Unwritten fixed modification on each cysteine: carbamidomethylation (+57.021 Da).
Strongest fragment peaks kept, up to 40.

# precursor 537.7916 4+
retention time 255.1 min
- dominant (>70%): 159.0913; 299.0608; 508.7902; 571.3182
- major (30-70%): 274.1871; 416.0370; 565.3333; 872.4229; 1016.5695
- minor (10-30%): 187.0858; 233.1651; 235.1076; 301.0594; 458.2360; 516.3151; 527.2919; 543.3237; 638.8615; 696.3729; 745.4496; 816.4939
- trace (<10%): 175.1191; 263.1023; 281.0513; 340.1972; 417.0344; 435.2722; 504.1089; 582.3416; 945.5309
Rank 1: ARETLWDFIAEATKLEVR
Confidence in the match: 99%
Runners-up: -
Modified residues: none
Chemical formula: C97H154N26O29
Calculated mass: 2147.1375 Da
Bonds covered: 12 of 17
Protein match: Smr domain protein (PP_1824, Q88LV3)
Observed mass: 2147.137 Da
Order taken from the database: A1-T4, T13-K14, L15-E16
Fragment annotation:
m/z 175.12: y1
m/z 274.19: y2
m/z 516.32: y4
m/z 745.45: y6
m/z 816.49: y7
m/z 945.53: y8
m/z 1016.57: y9
m/z 508.79: y9^2
m/z 565.33: y10^2
m/z 638.86: y11^2
m/z 696.37: y12^2
m/z 458.24: b4
m/z 571.32: b5
m/z 872.42: b7
m/z 543.32: a5
m/z 235.11: int. DF-CO
m/z 263.10: int. DF
m/z 159.09: imm W

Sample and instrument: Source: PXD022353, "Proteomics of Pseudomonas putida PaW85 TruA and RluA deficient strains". Organism of origin: Pseudomonas putida KT2440. The sample: strain: PaW85 (KT2440 isogenic); material: whole cells; genotype: rluA deletion; medium: M9 glucose + casamino acids; time: mid-log phase. The proteins had been digested by trypsin. The spectra were recorded on LTQ Orbitrap XL.